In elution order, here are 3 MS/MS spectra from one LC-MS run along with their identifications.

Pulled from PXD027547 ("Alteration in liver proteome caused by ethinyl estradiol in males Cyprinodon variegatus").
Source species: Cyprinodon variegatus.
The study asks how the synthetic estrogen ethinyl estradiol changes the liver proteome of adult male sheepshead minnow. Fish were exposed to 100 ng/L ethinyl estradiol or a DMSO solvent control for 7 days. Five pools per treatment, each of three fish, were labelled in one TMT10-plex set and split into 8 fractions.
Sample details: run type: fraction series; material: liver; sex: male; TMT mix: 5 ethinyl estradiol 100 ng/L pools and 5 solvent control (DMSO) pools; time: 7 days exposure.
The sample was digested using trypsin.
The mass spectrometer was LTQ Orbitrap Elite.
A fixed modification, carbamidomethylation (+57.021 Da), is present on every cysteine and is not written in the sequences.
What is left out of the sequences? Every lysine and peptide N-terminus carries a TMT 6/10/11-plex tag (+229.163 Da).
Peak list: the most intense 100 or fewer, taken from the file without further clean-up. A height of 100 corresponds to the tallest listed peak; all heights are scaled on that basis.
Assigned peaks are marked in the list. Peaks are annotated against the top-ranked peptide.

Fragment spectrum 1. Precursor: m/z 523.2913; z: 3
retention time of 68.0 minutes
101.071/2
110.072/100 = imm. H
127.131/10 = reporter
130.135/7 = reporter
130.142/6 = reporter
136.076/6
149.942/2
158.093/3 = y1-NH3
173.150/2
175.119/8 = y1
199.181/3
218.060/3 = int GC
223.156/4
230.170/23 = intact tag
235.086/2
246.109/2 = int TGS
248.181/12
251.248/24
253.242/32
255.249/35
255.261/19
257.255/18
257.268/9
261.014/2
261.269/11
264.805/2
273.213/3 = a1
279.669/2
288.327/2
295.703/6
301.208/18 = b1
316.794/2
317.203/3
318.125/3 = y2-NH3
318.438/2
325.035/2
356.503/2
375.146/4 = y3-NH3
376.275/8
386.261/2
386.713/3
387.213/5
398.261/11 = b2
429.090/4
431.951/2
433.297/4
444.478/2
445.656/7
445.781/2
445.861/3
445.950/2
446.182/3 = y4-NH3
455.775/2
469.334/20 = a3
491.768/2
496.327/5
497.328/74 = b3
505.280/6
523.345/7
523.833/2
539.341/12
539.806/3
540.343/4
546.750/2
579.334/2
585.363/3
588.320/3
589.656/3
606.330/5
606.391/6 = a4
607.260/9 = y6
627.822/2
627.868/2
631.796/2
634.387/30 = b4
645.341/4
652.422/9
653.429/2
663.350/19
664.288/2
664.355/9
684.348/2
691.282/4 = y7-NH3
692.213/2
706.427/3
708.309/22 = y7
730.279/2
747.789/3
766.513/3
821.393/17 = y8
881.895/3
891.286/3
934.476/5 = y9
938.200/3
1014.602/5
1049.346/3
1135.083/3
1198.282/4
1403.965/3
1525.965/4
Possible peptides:
- APVHIITGSAGCR (99%)
Modified residues: only the fixed ones | Formula: C64[13C]4H115N20[15N]O19S | Share of listed intensity explained: 49% | Bonds covered: 8 of 12 | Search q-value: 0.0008 | Residues whose order the peaks leave open: G8-C12
Further peaks fit a co-eluting peptide: STSTGHLIYK [z=3] - 376.28 = y1 | 505.28 = b3 | 539.34 = y2 | 606.33 = b4 | 652.42 = y3 | 663.35 = b5

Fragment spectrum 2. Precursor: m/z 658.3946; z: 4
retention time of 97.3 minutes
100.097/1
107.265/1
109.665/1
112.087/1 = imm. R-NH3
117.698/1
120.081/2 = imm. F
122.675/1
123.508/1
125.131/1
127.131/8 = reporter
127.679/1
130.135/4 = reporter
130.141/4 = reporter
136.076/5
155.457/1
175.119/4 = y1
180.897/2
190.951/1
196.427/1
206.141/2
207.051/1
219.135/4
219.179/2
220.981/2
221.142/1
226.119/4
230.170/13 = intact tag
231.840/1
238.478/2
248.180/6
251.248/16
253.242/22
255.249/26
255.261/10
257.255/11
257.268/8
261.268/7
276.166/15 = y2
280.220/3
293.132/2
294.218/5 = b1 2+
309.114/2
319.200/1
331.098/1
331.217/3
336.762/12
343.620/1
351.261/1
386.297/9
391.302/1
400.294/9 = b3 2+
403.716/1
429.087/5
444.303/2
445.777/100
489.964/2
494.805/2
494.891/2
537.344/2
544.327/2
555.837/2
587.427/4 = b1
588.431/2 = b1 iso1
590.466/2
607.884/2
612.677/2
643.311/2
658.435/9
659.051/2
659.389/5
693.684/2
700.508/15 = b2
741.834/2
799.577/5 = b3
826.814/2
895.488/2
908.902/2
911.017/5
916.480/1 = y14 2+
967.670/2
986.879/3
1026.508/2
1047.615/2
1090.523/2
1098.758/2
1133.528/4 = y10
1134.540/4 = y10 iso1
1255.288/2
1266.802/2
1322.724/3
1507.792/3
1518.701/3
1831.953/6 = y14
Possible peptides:
- KLVPPFKPQVTSETDTR (90%)
Modified residues: only the fixed ones | Formula: C111[13C]12H203N26[15N]3O33 | Share of listed intensity explained: 22% | Bonds covered: 6 of 16 | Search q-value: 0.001 | Residues whose order the peaks leave open: P4-K7, P8-D15

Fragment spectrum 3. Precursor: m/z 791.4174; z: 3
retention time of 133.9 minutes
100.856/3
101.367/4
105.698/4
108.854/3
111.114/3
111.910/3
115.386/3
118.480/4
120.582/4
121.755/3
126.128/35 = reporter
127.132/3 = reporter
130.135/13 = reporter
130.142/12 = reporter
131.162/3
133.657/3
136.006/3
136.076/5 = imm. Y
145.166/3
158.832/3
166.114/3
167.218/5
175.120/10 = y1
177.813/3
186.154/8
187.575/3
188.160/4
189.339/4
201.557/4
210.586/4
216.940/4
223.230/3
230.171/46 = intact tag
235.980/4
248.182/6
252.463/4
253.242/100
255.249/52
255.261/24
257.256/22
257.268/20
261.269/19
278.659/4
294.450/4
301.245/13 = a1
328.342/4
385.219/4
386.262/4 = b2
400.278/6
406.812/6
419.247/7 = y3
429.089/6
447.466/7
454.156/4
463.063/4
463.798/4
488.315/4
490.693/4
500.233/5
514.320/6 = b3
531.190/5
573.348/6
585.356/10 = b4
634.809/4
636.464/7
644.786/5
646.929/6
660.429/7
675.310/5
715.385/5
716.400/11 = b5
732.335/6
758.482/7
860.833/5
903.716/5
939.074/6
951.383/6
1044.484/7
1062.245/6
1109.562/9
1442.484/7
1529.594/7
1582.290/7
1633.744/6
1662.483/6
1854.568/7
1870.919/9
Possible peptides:
- VGQAMASTEEKAYEIMR (90%)
Modified residues: only the fixed ones | Formula: C96[13C]8H172N24[15N]2O32S2 | Share of listed intensity explained: 23% | Bonds covered: 6 of 16 | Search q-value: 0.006 | Residues whose order the peaks leave open: V1-G2, A6-E14, I15-M16